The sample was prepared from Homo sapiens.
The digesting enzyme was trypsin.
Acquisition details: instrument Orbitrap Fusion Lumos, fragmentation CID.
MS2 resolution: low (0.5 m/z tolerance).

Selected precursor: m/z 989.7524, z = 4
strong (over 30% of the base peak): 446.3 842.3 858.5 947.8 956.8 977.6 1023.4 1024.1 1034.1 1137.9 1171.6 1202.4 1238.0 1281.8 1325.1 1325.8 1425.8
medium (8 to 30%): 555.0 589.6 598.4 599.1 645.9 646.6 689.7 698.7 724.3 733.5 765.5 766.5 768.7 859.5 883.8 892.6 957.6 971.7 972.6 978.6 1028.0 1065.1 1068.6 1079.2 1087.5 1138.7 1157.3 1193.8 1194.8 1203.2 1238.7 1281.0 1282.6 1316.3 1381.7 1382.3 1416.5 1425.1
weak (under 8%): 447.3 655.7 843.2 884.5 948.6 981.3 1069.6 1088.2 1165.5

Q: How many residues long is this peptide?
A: Length: 31 residues.

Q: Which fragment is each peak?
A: [(765.5, "y4"), (977.6, "y6"), (1023.4, "y15++"), (1087.5, "y16++"), (1137.9, "y17++"), (1202.4, "y18++"), (1238.0, "y19++"), (1325.1, "y21++"), (1381.7, "y22++"), (1425.1, "y23++"), (446.3, "b2"), (858.5, "b6"), (971.7, "b7"), (555.0, "b8++"), (598.4, "b9++"), (698.7, "b11++"), (842.3, "b14++"), (892.6, "b15++"), (956.8, "b16++"), (883.8, "y21+++ or b15-H2O++"), (447.3, "b2 isotope"), (766.5, "y4 isotope"), (859.5, "b6 isotope"), (972.6, "b7 isotope"), (978.6, "y6 isotope")]

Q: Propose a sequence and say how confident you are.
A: [+229.1629]-TDPSLDLHSLSSAETQPAQEELREDPDFEIK[+229.1629] [firm, 99%]

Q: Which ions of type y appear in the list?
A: y4, y6, y15, y16, y17, y18, y19, y21, y22 and y23.

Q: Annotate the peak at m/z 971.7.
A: m/z 971.7 is b7: the first 7 residues (TDPSLDL), charge 1+.

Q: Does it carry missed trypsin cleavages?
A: 1: after R23.

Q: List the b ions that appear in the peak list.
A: b2, b6, b7, b8, b9, b11, b14, b15 and b16.